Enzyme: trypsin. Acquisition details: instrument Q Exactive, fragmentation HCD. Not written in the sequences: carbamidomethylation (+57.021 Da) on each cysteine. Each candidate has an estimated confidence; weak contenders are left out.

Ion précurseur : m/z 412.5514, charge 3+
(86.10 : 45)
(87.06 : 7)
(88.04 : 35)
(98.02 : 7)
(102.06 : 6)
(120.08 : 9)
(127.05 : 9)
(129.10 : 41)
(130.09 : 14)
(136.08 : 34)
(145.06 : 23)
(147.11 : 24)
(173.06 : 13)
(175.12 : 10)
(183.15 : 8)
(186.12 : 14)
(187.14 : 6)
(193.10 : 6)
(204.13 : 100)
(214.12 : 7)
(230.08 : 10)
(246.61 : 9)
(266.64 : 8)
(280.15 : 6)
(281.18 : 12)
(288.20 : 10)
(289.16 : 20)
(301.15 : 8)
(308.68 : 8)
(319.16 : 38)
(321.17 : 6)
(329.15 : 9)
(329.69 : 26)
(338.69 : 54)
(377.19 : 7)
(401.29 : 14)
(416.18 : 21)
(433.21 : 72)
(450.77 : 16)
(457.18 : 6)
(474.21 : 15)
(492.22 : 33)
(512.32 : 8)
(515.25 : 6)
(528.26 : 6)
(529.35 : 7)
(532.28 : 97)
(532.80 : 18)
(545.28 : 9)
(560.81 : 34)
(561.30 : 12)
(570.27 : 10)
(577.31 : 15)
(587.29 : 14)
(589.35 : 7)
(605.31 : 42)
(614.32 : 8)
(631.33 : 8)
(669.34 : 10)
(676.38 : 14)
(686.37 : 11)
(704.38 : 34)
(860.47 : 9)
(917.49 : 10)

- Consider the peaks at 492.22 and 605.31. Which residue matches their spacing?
  A difference of 113.09 is observed; it matches leucine or isoleucine (L/I), residue mass 113.08.

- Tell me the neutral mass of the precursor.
  By the relation M = (m/z − 1.00728) × 3, M is 1234.632 Da.

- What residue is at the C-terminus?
  That is lysine (K).

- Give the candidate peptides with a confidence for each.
  DGYRLVVNDGK - 99%

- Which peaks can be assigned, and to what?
  147.11 = y1 +K, 204.13 = y2 +G, 319.16 = y3 +D, 433.21 = y4 +N, 532.28 = y5 +V, 266.64 = y5++, 450.77 = y8++ +RLV, 560.81 = y10++ +GY, 173.06 = b2 +DG, 492.22 = b4 +YR, 246.61 = b4++, 605.31 = b5 +L, 704.38 = b6 +V, 917.49 = b8 +VN, 129.10 = y1-H2O, 130.09 = y1-NH3, 186.12 = y2-H2O, 301.15 = y3-H2O, 416.18 = y4-NH3, 515.25 = y5-NH3, 614.32 = y6-NH3, 474.21 = b4-H2O, 587.29 = b5-H2O, 686.37 = b6-H2O, 88.04 = a1, 145.06 = a2, 577.31 = a5, 676.38 = a6, 214.12 = int. VN, 230.08 = int. ND, 329.15 = int. VND, 377.19 = int. GYR, 86.10 = imm. L/I, 87.06 = imm. N, 136.08 = imm. Y

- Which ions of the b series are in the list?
  b2, b4, b5, b6 and b8.